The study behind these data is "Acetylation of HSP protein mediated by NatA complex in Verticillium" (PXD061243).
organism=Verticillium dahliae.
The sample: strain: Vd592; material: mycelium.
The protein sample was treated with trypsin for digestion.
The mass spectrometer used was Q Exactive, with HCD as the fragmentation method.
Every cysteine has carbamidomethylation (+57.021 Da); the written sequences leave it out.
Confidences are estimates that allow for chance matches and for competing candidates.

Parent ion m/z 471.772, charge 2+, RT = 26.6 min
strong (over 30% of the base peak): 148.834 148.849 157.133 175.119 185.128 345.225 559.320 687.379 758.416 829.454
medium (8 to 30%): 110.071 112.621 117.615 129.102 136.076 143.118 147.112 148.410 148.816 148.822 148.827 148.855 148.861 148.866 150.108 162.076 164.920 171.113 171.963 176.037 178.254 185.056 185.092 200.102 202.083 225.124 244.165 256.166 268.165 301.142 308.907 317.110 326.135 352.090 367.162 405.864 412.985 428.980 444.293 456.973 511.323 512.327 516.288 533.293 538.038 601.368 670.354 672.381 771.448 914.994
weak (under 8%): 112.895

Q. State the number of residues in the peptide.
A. Number of residues: 9.

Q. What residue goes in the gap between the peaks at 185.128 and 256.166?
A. The gap comes to 71.038. The residue that fits is alanine (A), residue mass 71.037.

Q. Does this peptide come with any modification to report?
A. No modifications to list.

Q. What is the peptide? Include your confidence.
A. LAAQDVAVR (confidence 0.95)

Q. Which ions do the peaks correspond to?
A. 758.416 -> y7; 559.320 -> y5; 829.454 -> y8; 185.128 -> b2; 687.379 -> y6; 175.119 -> y1; 157.133 -> a2; 345.225 -> y3; 444.293 -> y4; 670.354 -> y6-NH3; 256.166 -> b3

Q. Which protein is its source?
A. 40S ribosomal protein S14 (BJF96_g1594, A0A2J8EM92), residues 76 to 84.